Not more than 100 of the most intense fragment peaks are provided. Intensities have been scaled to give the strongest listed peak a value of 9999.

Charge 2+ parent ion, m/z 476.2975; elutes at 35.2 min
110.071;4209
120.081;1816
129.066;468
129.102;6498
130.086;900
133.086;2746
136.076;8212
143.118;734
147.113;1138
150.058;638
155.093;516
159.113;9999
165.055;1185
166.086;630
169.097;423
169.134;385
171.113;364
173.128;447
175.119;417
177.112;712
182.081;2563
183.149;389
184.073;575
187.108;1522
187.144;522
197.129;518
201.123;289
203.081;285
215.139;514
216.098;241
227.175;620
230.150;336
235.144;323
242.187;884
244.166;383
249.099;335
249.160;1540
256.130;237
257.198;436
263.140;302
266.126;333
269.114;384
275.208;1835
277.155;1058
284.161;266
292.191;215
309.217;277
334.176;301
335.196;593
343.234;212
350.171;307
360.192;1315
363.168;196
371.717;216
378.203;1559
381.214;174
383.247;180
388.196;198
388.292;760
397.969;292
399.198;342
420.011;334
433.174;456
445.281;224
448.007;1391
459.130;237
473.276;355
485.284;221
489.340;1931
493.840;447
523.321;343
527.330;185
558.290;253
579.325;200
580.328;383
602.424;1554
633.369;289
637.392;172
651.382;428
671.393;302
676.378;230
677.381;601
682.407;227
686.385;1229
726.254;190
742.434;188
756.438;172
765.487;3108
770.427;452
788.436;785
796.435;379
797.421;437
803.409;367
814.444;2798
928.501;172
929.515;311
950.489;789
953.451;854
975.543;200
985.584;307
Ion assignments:
a2	159.113
immonium Y	136.076
y1-H2O	129.102
y6	765.487
y4	489.340
y2	275.208
internal YIT	378.203
y5	602.424
b2	187.108
internal YIT-H2O	360.192
y1	147.113
y1-NH3	130.086
y3	388.292
b6	677.381
y2-H2O	257.198
b2-H2O	169.097
b3	350.171
internal TLK	343.234
y6++	383.247
Best match: SVYITLKK (confidence 99%)
Monoisotopic mass: 950.5801 Da | Precursor error: +0.4 ppm | Explained intensity: 47% | Bond coverage: 6 of 7 | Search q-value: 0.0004 | Taxon: Homo sapiens | Observed mass: 950.580 Da

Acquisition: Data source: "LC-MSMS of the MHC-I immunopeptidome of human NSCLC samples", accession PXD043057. The sample derives from Homo sapiens. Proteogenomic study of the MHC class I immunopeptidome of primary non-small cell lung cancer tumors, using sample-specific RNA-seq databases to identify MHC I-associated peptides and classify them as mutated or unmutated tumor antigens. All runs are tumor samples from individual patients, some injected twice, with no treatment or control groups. Experimental condition: material: lung tumor tissue; clinical group: non-small cell lung carcinoma; extract: MHC class I immunoprecipitation (W6/32), eluted peptides. The peptides under study were measured in the absence of a protease digestion step. Source instrument: orbitrap.